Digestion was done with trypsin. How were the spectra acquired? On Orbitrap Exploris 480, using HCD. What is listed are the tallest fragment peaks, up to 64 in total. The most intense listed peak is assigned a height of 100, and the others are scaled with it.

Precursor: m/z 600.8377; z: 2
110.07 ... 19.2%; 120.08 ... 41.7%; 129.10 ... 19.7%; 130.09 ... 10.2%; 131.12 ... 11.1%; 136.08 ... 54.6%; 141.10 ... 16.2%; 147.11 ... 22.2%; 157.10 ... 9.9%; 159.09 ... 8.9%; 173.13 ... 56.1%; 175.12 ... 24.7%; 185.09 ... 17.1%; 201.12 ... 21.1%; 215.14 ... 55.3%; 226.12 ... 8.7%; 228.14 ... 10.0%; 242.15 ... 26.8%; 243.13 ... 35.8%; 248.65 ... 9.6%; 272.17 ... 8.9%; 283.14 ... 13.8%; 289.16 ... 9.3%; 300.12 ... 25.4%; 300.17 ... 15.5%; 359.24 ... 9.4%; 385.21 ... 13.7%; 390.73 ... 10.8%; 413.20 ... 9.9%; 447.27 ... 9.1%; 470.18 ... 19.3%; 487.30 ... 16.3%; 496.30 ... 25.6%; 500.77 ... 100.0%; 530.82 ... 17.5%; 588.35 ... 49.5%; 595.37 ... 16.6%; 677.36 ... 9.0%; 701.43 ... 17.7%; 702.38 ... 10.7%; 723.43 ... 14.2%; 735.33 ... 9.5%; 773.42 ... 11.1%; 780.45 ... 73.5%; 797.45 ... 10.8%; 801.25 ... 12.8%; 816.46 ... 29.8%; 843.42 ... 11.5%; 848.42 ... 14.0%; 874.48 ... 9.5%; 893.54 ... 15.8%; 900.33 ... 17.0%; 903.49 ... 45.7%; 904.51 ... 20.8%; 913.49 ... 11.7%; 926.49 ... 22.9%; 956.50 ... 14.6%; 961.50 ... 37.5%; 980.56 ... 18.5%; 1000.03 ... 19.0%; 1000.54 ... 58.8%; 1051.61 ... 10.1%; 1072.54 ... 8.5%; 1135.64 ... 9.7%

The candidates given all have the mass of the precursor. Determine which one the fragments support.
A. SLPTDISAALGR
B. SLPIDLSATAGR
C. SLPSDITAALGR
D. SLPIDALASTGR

C fits best.

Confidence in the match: high
Fragment assignments: 500.77 y10^2+, 1000.54 y10, 173.13 a2, 588.35 y6, 903.49 y9, 816.46 y8, 242.15 internal-ALG, 300.12 internal-PSD, 175.12 y1, 201.12 b2, 701.43 y7, 487.30 y5, 385.21 b4, 413.20 internal-LPSD